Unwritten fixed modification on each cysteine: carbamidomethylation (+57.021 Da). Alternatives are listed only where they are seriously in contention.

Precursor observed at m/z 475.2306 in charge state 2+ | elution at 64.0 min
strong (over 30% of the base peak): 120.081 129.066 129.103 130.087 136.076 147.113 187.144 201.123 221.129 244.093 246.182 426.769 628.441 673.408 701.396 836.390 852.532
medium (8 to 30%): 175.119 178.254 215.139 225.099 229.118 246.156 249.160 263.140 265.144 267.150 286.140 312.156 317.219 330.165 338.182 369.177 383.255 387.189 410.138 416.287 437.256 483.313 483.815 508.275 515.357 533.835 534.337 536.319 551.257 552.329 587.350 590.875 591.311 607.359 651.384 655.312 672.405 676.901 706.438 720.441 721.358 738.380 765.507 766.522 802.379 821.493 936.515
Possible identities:
1. FFM(ox)DFVK: 0.99
Modified residues: oxidation on M3; Formula: C47H64N8O11S; Calculated monoisotopic mass: 948.4415 Da; Mass error: +5.4 ppm; Matched intensity: 24%; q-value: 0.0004; Stretches of unproven order: D4-F5
Ions assigned: 120.081 [imm. F] | 129.103 [y1-H2O] | 130.087 [y1-NH3] | 147.113 [y1] | 246.182 [y2] | 267.150 [a2] | 508.275 [y4] | 591.311 [y5-CH4SO] | 655.312 [y5] | 738.380 [y6-CH4SO] | 802.379 [y6]
Likely co-fragmented peptide: AGDLTISHLVVAVK/3 at m/z 474.95, with 129.066 [b2] | 244.093 [b3] | 317.219 [y3] | 416.287 [y4] | 515.357 [y5] | 628.441 [y6] | 852.532 [y8]

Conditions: Source organism: Moorella thermoacetica ATCC 39073. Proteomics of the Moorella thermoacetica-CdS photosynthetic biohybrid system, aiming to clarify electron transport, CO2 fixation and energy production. Experimental condition: strain: ATCC 39073. The sample was digested using trypsin. Instrument: Orbitrap Fusion Lumos (fragmentation by HCD).